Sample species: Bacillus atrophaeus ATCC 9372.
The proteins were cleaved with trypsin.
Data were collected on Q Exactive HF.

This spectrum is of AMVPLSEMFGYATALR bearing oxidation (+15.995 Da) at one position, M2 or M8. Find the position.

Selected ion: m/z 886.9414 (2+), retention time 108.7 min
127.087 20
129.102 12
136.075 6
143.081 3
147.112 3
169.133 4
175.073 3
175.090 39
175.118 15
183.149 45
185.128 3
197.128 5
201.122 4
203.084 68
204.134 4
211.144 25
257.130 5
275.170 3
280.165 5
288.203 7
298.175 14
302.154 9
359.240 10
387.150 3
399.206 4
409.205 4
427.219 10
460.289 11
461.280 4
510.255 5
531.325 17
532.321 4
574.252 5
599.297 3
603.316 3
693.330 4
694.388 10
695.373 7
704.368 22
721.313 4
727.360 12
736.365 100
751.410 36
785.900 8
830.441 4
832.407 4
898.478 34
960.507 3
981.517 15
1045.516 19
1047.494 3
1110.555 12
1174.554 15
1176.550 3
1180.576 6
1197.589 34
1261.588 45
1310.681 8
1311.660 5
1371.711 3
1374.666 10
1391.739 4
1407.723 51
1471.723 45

Ion(s) b2 at 203.084, y13^2 at 736.365 and y11 at 1261.588: match for M8, no match for M2. The location is M8: AMVPLSEM(+15.99)FGYATALR.

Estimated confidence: confident, 99%
Annotated peaks: 136.075 -> imm(Y); 169.133 -> internal-VP-CO; 175.090 -> a2; 175.118 -> y1; 183.149 -> internal-PL-CO; 185.128 -> internal-AL; 197.128 -> internal-VP; 201.122 -> internal-LS; 203.084 -> b2; 211.144 -> internal-PL; 280.165 -> internal-PLS-H2O; 288.203 -> y2; 298.175 -> internal-PLS; 302.154 -> b3; 359.240 -> y3; 399.206 -> b4; 427.219 -> internal-PLSE; 460.289 -> y4; 531.325 -> y5; 574.252 -> internal-PLSEM(+15.99); 694.388 -> y6; 704.368 -> y13-CH4SO^2; 727.360 -> y13-H2O^2; 736.365 -> y13^2; 751.410 -> y7; 785.900 -> y14^2; 898.478 -> y8; 981.517 -> y9-CH4SO; 1045.516 -> y9; 1110.555 -> y10-CH4SO; 1174.554 -> y10; 1197.589 -> y11-CH4SO; 1261.588 -> y11; 1310.681 -> y12-CH4SO; 1374.666 -> y12; 1407.723 -> y13-CH4SO; 1471.723 -> y13